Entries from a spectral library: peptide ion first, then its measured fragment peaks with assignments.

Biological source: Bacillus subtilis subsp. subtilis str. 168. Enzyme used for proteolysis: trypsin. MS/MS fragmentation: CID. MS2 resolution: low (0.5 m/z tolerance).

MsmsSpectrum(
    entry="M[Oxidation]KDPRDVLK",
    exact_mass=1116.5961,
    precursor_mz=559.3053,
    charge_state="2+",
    x=[212.24,260.18,272.06,276.23,327.21,359.31,364.27,369.31,373.18,391.23,392.21,429.61,454.58,459.44,472.71,485.49,486.53,495.51,501.49,504.83,505.48,508.99,514.07,515.31,518.14,518.97,524.37,527.55,528.44,538.46,540.56,541.52,543.43,544.59,548.17,549.73,550.59,551.50,581.44,599.57,600.60,637.65,695.33,696.40,700.25,708.12,709.47,710.52,727.54,728.55,737.53,752.43,753.14,759.42,760.56,788.22,842.55,843.58,858.50,859.49,907.73,971.62,972.61,989.68],
    ab=[3,3,3,10,8,11,2,2,4,41,5,2,4,2,3,3,10,14,2,5,6,2,5,2,6,4,2,100,2,3,4,5,2,3,2,9,34,3,4,5,2,3,4,3,4,3,8,3,84,28,2,4,2,16,4,2,7,3,6,5,2,16,7,3],
    ion=["","y2","","b2","","y3","y6²⁺","","b3-H2O","b3","b3 iso1","","","","","","","","","","","","","","","","","","","","","","","","","","p-H2O²⁺","","","","","","","","","","y6-H2O","","y6","y6 iso1","","","","b6","b6 iso1","","y7","y7 iso1","b7","","","b8","b8 iso1",""]
)
Assignment confidence: 0.99

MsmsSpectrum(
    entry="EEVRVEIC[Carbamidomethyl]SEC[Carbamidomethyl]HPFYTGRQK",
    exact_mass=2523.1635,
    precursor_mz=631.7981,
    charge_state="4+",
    x=[340.15,362.73,385.18,419.38,432.06,453.90,488.46,496.27,497.45,498.97,504.14,551.19,552.17,557.49,558.49,567.53,589.40,595.30,596.27,598.49,600.27,601.12,604.65,609.40,613.60,618.85,623.05,647.45,648.45,702.97,712.02,713.03,723.33,724.38,725.41,726.42,742.36,746.68,755.63,756.59,765.06,773.09,787.85,793.47,794.25,799.51,826.26,827.08,828.00,834.51,835.62,836.55,837.50,838.43,839.40,856.44,883.60,892.10,892.94,956.81,996.51,997.52,1035.58,1036.73],
    ab=[3,8,3,8,8,3,3,8,5,14,9,4,8,34,5,11,4,39,7,2,42,5,4,4,5,12,65,26,4,3,15,3,17,52,15,3,4,5,100,42,3,4,4,5,5,5,3,8,3,4,87,29,27,11,4,3,3,28,8,4,3,5,4,2],
    ion=["b3-H2O","","","","","","","b4-H2O","","y8²⁺","y12³⁺","","","y13³⁺","","y9²⁺","y5","y14³⁺ or b5-H2O","","","","","","","","","","y10²⁺","","","y11²⁺","","y17³⁺","b6-H2O","b6-H2O iso1","","b6","","y12²⁺","","","","","","","","","","","","y13²⁺","","","","","","","y14²⁺","","","y8","","",""]
)
Assignment confidence: 0.99